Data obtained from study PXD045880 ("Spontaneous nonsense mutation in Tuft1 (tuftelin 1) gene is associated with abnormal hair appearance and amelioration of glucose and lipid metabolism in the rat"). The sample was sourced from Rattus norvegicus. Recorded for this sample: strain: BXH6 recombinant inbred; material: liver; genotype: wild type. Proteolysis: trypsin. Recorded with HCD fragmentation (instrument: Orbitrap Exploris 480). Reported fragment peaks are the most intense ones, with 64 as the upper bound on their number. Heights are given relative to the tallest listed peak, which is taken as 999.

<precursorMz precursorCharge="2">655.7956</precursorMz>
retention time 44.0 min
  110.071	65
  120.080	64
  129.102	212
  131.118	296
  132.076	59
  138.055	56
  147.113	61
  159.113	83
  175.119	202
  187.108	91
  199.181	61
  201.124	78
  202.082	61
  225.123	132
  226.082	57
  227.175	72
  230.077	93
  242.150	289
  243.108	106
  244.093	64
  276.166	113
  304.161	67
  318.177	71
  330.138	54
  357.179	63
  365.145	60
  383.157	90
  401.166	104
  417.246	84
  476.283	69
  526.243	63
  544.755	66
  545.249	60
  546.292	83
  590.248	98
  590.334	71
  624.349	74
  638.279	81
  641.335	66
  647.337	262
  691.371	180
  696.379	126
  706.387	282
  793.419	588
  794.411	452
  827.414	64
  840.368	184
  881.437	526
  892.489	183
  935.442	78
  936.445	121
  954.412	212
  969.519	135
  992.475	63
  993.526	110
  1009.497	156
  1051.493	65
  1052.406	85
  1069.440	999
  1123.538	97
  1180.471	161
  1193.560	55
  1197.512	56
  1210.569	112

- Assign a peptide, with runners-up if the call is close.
  1. LQDNC[+45.9877]TNSITR (0.99)

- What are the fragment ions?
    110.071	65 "none"
  120.080	64 "none"
  129.102	212 "none"
  131.118	296 "none"
  132.076	59 "none"
  138.055	56 "none"
  147.113	61 "none"
  159.113	83 "none"
  175.119	202 "y1"
  187.108	91 "none"
  199.181	61 "none"
  201.124	78 "none"
  202.082	61 "none"
  225.123	132 "b2-NH3"
  226.082	57 "none"
  227.175	72 "none"
  230.077	93 "none"
  242.150	289 "b2"
  243.108	106 "none"
  244.093	64 "none"
  276.166	113 "y2"
  304.161	67 "none"
  318.177	71 "none"
  330.138	54 "none"
  357.179	63 "b3"
  365.145	60 "none"
  383.157	90 "none"
  401.166	104 "none"
  417.246	84 "none"
  476.283	69 "y4"
  526.243	63 "none"
  544.755	66 "none"
  545.249	60 "none"
  546.292	83 "none"
  590.248	98 "y10-H2O²⁺"
  590.334	71 "y5"
  624.349	74 "none"
  638.279	81 "none"
  641.335	66 "none"
  647.337	262 "none"
  691.371	180 "y6"
  696.379	126 "none"
  706.387	282 "none"
  793.419	588 "none"
  794.411	452 "none"
  827.414	64 "none"
  840.368	184 "y7"
  881.437	526 "none"
  892.489	183 "none"
  935.442	78 "none"
  936.445	121 "none"
  954.412	212 "y8"
  969.519	135 "none"
  992.475	63 "none"
  993.526	110 "none"
  1009.497	156 "none"
  1051.493	65 "none"
  1052.406	85 "y9-NH3"
  1069.440	999 "y9"
  1123.538	97 "none"
  1180.471	161 "y10-NH3"
  1193.560	55 "none"
  1197.512	56 "y10"
  1210.569	112 "none"

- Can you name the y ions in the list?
  y1, y2, y4, y5, y6, y7, y8, y9 and y10.

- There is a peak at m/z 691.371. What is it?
  The peak at m/z 691.371 is assigned to y6, which represents the last 6 residues (TNSITR), charge 1+.